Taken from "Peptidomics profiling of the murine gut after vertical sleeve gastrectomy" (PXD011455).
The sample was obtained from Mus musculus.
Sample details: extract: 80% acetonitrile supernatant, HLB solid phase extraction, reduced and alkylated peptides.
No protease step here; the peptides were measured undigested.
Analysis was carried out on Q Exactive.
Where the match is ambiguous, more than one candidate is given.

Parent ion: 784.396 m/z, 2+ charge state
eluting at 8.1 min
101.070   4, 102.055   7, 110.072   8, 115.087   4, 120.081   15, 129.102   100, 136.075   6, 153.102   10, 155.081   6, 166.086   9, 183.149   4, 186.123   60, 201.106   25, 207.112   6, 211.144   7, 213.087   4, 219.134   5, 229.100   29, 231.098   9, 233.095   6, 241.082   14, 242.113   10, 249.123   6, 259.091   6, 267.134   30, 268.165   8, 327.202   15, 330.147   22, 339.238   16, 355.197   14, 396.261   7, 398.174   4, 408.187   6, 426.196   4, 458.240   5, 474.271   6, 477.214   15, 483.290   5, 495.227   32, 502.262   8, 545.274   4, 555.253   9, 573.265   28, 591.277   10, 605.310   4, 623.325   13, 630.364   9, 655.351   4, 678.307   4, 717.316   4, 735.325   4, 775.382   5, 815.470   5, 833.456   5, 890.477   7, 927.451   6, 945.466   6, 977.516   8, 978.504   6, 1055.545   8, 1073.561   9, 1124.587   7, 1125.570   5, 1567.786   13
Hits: {"EEGKFSGPLKPMTF": 0.99}
Calculated mass: 1566.7752 Da | Intensity explained: 52% | Precursor neutral mass: 1566.777 Da
Fragment assignments:
101.070   4 [unassigned], 102.055   7 [a1], 110.072   8 [unassigned], 115.087   4 [unassigned], 120.081   15 [immonium F], 129.102   100 [unassigned], 136.075   6 [unassigned], 153.102   10 [unassigned], 155.081   6 [unassigned], 166.086   9 [y1], 183.149   4 [unassigned], 186.123   60 [unassigned], 201.106   25 [unassigned], 207.112   6 [unassigned], 211.144   7 [unassigned], 213.087   4 [unassigned], 219.134   5 [unassigned], 229.100   29 [unassigned], 231.098   9 [a2], 233.095   6 [unassigned], 241.082   14 [b2-H2O], 242.113   10 [internal SGP], 249.123   6 [y2-H2O], 259.091   6 [b2], 267.134   30 [y2], 268.165   8 [internal GPL], 327.202   15 [unassigned], 330.147   22 [internal PMT], 339.238   16 [internal PLK], 355.197   14 [internal SGPL], 396.261   7 [internal GPLK], 398.174   4 [y3], 408.187   6 [b8-NH3^2+], 426.196   4 [b4-H2O], 458.240   5 [internal KPMT], 474.271   6 [unassigned], 477.214   15 [y4-H2O], 483.290   5 [unassigned], 495.227   32 [y4], 502.262   8 [unassigned], 545.274   4 [unassigned], 555.253   9 [unassigned], 573.265   28 [b5-H2O], 591.277   10 [b5], 605.310   4 [y5-H2O], 623.325   13 [y5], 630.364   9 [unassigned], 655.351   4 [y12^2+], 678.307   4 [b6], 717.316   4 [b7-H2O], 735.325   4 [b7], 775.382   5 [prec-H2O^2+], 815.470   5 [unassigned], 833.456   5 [y7], 890.477   7 [y8], 927.451   6 [b9-H2O], 945.466   6 [b9], 977.516   8 [y9], 978.504   6 [unassigned], 1055.545   8 [b10-H2O], 1073.561   9 [b10], 1124.587   7 [y10], 1125.570   5 [unassigned], 1567.786   13 [prec]